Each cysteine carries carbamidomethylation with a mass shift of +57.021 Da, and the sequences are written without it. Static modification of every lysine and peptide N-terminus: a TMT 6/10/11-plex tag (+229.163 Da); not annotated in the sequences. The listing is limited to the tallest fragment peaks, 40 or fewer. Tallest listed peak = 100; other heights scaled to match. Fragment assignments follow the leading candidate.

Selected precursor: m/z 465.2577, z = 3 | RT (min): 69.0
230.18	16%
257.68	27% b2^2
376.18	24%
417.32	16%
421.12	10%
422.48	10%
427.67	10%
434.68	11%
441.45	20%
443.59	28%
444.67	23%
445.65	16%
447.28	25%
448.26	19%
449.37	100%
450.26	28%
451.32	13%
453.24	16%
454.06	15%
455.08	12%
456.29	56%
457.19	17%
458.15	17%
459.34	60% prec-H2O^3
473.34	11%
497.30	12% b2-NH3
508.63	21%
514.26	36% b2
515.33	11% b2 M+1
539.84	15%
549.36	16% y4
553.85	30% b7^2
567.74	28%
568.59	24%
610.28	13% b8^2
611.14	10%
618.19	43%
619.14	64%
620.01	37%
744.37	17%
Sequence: QRPSFTCLR
Match probability: 99%
Also possible: nothing close
PTMs: only the fixed ones | Error: +1.0 ppm | Backbone bonds with an ion: 4 of 8 | Source protein: Tyrosine-protein kinase receptor TYRO3 (TYRO3, Q06418) | Protein positions: 775-783 | Stretches of unproven order: Q1-R2, P3-F5, T6-C7

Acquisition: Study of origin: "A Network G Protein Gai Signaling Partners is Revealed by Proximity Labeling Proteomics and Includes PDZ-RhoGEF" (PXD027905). Sampled organism(s): Homo sapiens. Cleaved with trypsin. For these measurements the instrument was Orbitrap Fusion and fragmentation was done by CID. Fragment masses are of low resolution, good to about 0.5 m/z.